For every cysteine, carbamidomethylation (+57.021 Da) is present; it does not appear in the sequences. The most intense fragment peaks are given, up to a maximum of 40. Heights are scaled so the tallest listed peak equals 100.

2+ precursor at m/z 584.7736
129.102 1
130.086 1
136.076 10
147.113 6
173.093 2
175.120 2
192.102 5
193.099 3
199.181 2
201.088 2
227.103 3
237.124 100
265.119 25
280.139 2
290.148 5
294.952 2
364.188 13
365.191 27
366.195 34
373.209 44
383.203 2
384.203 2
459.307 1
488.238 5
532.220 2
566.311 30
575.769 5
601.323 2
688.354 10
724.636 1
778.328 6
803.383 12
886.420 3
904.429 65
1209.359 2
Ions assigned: 147.113: y1 +K; 373.209: y3 +PE; 488.238: y4 +D; 601.323: y5 +L; 688.354: y6 +S; 803.383: y7 +D; 904.429: y8 +T; 265.119: b2 +TY; 129.102: y1-H2O; 130.086: y1-NH3; 886.420: y8-H2O; 778.328: b7-H2O; 237.124: a2; 575.769: precursor-H2O(2+); 227.103: int(PE); 136.076: imm Y
Interpretation: TYTDSLDPEK
Certainty: very high
Modifications: none | Elemental formula: C50H77N11O21 | Intensity explained: 68% | Bond coverage: 7 of 9 | Source protein: Gametocyte-specific factor 1 (GTSF1, Q8WW33) | Position in protein: 4-13 | Organism: Homo sapiens

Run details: Origin (species): Homo sapiens. Ion dissociation was performed by HCD.